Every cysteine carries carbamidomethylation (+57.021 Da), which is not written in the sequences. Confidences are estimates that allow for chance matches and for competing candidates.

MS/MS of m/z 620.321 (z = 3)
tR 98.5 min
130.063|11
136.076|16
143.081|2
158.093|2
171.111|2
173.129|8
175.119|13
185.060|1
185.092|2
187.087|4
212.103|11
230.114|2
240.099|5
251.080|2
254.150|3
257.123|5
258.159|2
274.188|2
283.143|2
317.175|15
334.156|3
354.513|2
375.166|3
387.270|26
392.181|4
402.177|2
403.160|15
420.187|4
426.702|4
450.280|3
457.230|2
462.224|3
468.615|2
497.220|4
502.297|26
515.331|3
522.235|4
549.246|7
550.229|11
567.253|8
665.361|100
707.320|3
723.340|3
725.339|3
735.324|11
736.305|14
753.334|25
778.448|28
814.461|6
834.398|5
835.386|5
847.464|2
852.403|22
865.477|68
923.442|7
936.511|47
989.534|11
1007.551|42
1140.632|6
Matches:
  QQYFWVAASLYDIVR (0.99)
Formula: C89H127N21O23; Bond coverage: 13 of 14; Taxon: Sordaria macrospora; Measured neutral mass: 1857.941 Da; Stretches of unproven order: none
Peaks accounted for: {"imm(Y)": 136.076, "internal AA": 143.081, "y1-17": 158.093, "internal VA": 171.111, "y1": 175.119, "internal AAS-18": 212.103, "internal AAS": 230.114, "b2-17": 240.099, "b2": 257.123, "y2": 274.188, "internal FW": 334.156, "y3": 387.270, "internal LYD": 392.181, "b3-18": 402.177, "b3-17": 403.160, "b3": 420.187, "internal YFW": 497.220, "y4": 502.297, "b4-18": 549.246, "b4-17": 550.229, "b4": 567.253, "y5": 665.361, "a5": 725.339, "b5-18": 735.324, "b5-17": 736.305, "b5": 753.334, "y6": 778.448, "b6-18": 834.398, "y7-18": 847.464, "b6": 852.403, "y7": 865.477, "b7": 923.442, "y8": 936.511, "y9-18": 989.534, "y9": 1007.551}

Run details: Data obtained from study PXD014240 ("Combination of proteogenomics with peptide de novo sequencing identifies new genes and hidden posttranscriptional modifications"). Organism(s): Sordaria macrospora. Conditions of this sample: strain: R19027 (wild type); genotype: wild type; genome: PRJNA391581; material: mycelium; time: 7 days; medium: BMM liquid medium; method: trypsin digestion, pH 8. Digested with trypsin.